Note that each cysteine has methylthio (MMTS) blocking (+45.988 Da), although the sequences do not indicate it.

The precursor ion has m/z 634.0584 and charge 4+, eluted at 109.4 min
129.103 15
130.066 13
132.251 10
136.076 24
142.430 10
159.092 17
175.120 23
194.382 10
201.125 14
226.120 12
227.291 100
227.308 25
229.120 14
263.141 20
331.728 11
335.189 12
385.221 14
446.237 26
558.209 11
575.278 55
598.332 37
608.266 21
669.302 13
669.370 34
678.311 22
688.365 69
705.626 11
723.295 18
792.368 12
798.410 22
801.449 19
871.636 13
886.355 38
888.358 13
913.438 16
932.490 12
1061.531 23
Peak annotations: 175.120 [y1] | 446.237 [y4] | 575.278 [y5] | 688.365 [y6] | 801.449 [y7] | 932.490 [y8] | 1061.531 [y9] | 385.221 [b3] | 598.332 [b5] | 669.370 [b6] | 335.189 [b6 2+] | 798.410 [b7] | 913.438 [b8] | 678.311 [b12-H2O 2+] | 792.368 [b14-H2O 2+] | 201.125 [int. TV] | 229.120 [int. VE]
First choice: RVEVNAEDEETTVEMILEEAAR
Assignment confidence: 0.99
Lower-ranked matches: -
PTMs: none; Calculated monoisotopic mass: 2532.2014 Da; Error: +1.2 ppm; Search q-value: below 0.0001; Observed mass: 2532.204 Da; Residues the ladder does not order: R1-E3, V4-N5, E9-V13, E19-A21

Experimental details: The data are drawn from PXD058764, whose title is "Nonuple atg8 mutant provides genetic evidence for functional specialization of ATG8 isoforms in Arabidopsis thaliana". The sample under study is from Arabidopsis thaliana. Digestion enzyme: trypsin. The peptide ions were fragmented by HCD; the mass spectrometer was Orbitrap Exploris 480.